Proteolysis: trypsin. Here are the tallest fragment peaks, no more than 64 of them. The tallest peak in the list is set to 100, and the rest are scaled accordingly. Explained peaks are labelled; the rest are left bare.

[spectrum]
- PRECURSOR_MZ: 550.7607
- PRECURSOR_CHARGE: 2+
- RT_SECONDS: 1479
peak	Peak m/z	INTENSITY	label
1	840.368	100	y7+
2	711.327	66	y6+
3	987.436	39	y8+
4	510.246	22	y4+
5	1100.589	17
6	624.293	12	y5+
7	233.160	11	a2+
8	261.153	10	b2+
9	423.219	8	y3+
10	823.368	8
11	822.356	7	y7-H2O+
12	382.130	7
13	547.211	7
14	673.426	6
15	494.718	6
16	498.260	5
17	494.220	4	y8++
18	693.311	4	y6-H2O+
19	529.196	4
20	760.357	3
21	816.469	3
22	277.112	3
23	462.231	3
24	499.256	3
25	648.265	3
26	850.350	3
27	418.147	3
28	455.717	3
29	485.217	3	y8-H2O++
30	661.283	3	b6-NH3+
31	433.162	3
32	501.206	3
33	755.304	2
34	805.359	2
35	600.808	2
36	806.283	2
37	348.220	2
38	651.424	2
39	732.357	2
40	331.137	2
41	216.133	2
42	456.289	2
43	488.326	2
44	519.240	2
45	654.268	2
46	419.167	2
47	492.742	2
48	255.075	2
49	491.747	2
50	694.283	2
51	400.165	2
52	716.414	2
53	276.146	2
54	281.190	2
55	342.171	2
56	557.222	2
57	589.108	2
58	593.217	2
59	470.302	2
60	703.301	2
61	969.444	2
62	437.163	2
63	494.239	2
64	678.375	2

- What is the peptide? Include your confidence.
  LFESNSFEK
Assignment confidence: 99%
Other possibilities: n/a